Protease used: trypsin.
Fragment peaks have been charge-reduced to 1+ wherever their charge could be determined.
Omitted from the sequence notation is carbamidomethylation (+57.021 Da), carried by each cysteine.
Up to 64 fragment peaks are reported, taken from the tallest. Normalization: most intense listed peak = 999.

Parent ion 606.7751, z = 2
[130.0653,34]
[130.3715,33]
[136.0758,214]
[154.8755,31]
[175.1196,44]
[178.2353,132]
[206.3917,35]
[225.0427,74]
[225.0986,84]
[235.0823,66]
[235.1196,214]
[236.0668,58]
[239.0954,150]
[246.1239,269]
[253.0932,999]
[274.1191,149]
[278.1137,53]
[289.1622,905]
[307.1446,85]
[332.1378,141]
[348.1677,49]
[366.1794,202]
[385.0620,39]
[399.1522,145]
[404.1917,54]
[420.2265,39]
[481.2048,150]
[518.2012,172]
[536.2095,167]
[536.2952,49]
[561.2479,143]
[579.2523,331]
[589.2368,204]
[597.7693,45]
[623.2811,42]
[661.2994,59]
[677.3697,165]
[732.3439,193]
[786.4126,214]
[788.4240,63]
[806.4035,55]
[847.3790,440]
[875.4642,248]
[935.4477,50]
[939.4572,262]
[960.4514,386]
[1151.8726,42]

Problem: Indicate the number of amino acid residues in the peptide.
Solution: 10 residues in total.

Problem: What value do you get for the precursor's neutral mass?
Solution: (m/z − 1.00728) × 2 = 1211.536 Da.

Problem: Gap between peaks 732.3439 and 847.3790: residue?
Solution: The gap is 115.0351, which matches aspartate (D), residue mass 115.0269.

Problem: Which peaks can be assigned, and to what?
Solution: 175.12 -> y1 | 225.10 -> a2 | 235.08 -> b2-18 | 253.09 -> b2 | 289.16 -> y2 | 348.17 -> b3-18 | 366.18 -> b3 | 404.19 -> y3 | 481.20 -> b4 | 597.77 -> prec-18(2+) | 623.28 -> b6 | 661.30 -> y5 | 732.34 -> y6 | 847.38 -> y7 | 960.45 -> y8

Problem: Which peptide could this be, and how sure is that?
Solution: {"DHLDAAWN[Deamidated]NR": "98%"}

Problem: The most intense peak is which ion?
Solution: Identity of m/z 253.0932: b2 - the first 2 residues (DH), charge 1+.

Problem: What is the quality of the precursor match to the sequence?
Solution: The theoretical value, m/z 606.7733, yields a relative error of +3.0 ppm.

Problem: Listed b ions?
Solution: b2, b3, b4 and b6.

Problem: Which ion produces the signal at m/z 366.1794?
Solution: The ion observed at m/z 366.1794 is b3. It represents the first 3 residues (DHL), charge 1+.